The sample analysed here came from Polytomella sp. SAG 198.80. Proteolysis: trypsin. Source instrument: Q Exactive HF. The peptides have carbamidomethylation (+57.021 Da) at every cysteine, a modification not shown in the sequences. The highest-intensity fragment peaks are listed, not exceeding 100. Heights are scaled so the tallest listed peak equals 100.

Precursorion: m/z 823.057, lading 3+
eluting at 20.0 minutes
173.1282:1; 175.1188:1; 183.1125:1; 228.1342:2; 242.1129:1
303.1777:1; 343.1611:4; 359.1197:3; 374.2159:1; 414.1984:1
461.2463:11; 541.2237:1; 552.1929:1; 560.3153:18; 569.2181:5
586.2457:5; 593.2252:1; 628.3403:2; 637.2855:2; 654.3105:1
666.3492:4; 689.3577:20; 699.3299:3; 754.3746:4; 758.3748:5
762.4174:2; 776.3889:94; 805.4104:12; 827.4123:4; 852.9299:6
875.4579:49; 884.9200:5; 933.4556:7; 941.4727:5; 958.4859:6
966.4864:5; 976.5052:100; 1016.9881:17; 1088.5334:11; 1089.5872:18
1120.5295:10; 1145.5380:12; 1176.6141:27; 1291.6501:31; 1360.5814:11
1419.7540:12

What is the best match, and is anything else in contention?
INDENLDSM(+15.99)KDSITVSEVSQAR - confident, 99%

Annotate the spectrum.
175.1188 y1 +R | 374.2159 y3 +QA | 461.2463 y4 +S | 560.3153 y5 +V | 689.3577 y6 +E | 776.3889 y7 +S | 875.4579 y8 +V | 976.5052 y9 +T | 1089.5872 y10 +I | 1176.6141 y11 +S | 1291.6501 y12 +D | 1419.7540 y13 +K | 827.4123 y15++ +SM(+15.99) | 884.9200 y16++ +D | 941.4727 y17++ +L | 1120.5295 y20++ +DEN | 228.1342 b2 +IN | 343.1611 b3 +D | 586.2457 b5 +EN | 699.3299 b6 +L | 758.3748 y7-H2O | 958.4859 y9-H2O | 569.2181 b5-NH3 | 359.1197 int NDE

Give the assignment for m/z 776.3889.
The ion at m/z 776.3889 is y7, corresponding to the last 7 residues (SEVSQAR), charge 1+.